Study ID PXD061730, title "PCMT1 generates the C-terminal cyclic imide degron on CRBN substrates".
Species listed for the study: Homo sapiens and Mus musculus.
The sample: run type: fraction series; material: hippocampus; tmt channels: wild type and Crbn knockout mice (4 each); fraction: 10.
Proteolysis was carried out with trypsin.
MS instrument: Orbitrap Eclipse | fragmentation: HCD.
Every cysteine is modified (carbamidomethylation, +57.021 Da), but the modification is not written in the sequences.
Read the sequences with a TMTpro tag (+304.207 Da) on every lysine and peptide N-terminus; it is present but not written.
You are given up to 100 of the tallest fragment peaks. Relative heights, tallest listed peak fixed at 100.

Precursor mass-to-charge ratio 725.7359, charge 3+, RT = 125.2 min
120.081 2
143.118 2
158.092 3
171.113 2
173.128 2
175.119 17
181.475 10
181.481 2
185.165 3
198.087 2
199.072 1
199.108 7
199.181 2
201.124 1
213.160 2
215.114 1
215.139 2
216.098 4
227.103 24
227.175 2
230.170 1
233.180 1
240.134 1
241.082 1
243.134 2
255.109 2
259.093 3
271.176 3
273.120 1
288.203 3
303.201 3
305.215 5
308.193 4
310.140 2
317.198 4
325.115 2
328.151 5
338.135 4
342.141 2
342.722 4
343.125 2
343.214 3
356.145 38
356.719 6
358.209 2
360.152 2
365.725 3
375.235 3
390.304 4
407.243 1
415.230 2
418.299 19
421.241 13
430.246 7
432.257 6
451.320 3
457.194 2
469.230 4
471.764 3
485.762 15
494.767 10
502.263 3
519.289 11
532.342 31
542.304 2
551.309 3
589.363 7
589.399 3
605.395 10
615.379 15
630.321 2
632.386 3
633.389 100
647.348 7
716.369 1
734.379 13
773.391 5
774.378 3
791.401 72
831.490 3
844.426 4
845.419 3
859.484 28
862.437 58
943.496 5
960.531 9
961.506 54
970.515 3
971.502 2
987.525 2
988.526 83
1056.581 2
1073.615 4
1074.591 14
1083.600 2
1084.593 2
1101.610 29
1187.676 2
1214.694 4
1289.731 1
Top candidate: LNTPEELIVAGSQSGSIR (prob. 99%)
Modified residues: only the fixed ones; Chemical formula: C87[13C]7H160N24[15N]2O32; Explained intensity: 86%; Cleavages seen: 16 of 17; Precursor neutral mass: 2174.186 Da; Order not shown by the fragments: P4-E5
Fragment ions: internal-VA-CO (143.118), y_1-NH3+ (158.092), internal-VA (171.113), internal-SI-CO (173.128), y_1+ (175.119), internal-IV-CO (185.165), internal-NT-H2O (198.087), internal-TP (199.108), internal-LI-CO (199.181), internal-SI (201.124), internal-IV (213.160), internal-EL-CO (215.139), internal-NT (216.098), internal-PE (227.103), internal-LI (227.175), internal-EE-H2O (241.082), internal-EL (243.134), internal-GSQ-H2O (255.109), internal-EE (259.093), y_2-NH3+ (271.176), internal-GSQ (273.120), y_2+ (288.203), whole tag (305.215), internal-TPE-H2O (310.140), internal-TPE (328.151), internal-PEE-H2O (338.135), internal-PEE (356.145), y_3-NH3+ (358.209), internal-GSQS (360.152), y_3+ (375.235), a_1+ (390.304), y_4-NH3+ (415.230), b_1+ (418.299), y_4+ (432.257), internal-TPEE (457.194), internal-PEEL (469.230), y_5-NH3+ (502.263), y_5+ (519.289), b_2+ (532.342), a_3+ (605.395), b_3-H2O+ (615.379), y_6-NH3+ (630.321), b_3+ (633.389), y_6+ (647.348), y_7-H2O+ (716.369), y_7+ (734.379), y_8-H2O+ (773.391), y_8-NH3+ (774.378), y_8+ (791.401), a_5+ (831.490), y_9-H2O+ (844.426), y_9-NH3+ (845.419), b_5+ (859.484), y_9+ (862.437), y_10-H2O+ (943.496), a_6+ (960.531), y_10+ (961.506), b_6-H2O+ (970.515), b_6-NH3+ (971.502), b_6+ (988.526), y_11-H2O+ (1056.581), a_7+ (1073.615), y_11+ (1074.591), b_7-H2O+ (1083.600), b_7-NH3+ (1084.593), b_7+ (1101.610), y_12+ (1187.676), b_8+ (1214.694)